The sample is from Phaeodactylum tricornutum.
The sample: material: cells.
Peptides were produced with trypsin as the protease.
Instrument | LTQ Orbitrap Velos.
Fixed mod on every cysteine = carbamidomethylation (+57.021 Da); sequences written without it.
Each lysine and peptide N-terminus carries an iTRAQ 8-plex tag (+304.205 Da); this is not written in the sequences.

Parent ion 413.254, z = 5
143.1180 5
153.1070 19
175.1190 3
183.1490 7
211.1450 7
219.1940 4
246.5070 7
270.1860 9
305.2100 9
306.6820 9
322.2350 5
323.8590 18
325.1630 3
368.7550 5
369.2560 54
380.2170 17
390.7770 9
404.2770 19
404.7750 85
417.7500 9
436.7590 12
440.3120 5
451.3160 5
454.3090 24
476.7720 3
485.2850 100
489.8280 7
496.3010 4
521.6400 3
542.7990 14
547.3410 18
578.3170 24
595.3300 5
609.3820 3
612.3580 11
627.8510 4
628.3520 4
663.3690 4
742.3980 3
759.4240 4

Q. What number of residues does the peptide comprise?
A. It contains 13 residues.

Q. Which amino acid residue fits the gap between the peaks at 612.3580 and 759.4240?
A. Here the gap is 147.0660, a match for phenylalanine (F) with its residue mass of 147.0684.

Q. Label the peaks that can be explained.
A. y1 = 175.1190; PL-CO internal = 183.1490; PL internal = 211.1450; tag ion = 305.2100; y5^2 = 306.6820; y8^3 = 323.8590; b1^2 = 369.2560; y6^2 = 380.2170; b2^2 = 404.7750; y7^2 = 436.7590; b3^2 = 454.3090; y8-NH3^2 = 476.7720; y8^2 = 485.2850; b4^2 = 489.8280; y9^2 = 542.7990; b5^2 = 547.3410; y10^2 = 578.3170; y5-NH3 = 595.3300; y5 = 612.3580; y11^2 = 627.8510; y11^2+i = 628.3520; y12^2 = 663.3690; y6-NH3 = 742.3980; y6 = 759.4240

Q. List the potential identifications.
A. KAVADPLFPSRPR - 99%

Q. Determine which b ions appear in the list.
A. b1, b2, b3, b4 and b5.